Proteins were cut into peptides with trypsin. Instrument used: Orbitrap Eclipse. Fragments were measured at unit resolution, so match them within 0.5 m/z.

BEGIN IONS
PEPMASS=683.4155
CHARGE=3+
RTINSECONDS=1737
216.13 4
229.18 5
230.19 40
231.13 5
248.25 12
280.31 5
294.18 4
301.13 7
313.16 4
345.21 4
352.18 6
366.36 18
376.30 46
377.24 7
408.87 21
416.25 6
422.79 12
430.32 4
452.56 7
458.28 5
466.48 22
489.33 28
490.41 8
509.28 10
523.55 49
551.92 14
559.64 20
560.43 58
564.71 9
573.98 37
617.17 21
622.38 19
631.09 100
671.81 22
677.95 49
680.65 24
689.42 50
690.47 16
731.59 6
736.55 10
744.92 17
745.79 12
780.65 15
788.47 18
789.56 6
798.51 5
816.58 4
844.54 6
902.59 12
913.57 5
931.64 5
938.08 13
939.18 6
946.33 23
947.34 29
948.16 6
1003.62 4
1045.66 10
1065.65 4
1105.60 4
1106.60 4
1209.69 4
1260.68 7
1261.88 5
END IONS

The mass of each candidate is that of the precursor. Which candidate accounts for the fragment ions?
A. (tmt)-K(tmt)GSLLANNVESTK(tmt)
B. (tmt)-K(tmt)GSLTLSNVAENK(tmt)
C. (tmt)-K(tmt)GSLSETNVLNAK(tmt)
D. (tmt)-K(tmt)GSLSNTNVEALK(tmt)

The peptide is (tmt)-K(tmt)GSLSNTNVEALK(tmt) (D). b and y ion matches: 8 for A, 12 for B, 10 for C and 25 for D.

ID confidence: 0.99
Peaks accounted for:
294.18 b1²⁺
345.21 y4²⁺
366.36 b3²⁺
376.30 y1
377.24 y1 13C
422.79 b4²⁺
466.48 b5²⁺
489.33 y2
490.41 y2 13C
523.55 b6²⁺
559.64 y8²⁺
560.43 y3
573.98 b7²⁺
631.09 b8²⁺
680.65 b9²⁺
689.42 y4
690.47 y4 13C
744.92 b10²⁺
780.65 b11²⁺
788.47 y5
789.56 y5 13C
816.58 a4
844.54 b4
902.59 y6
913.57 b5-H2O
931.64 b5
1003.62 y7
1045.66 b6
1260.68 b8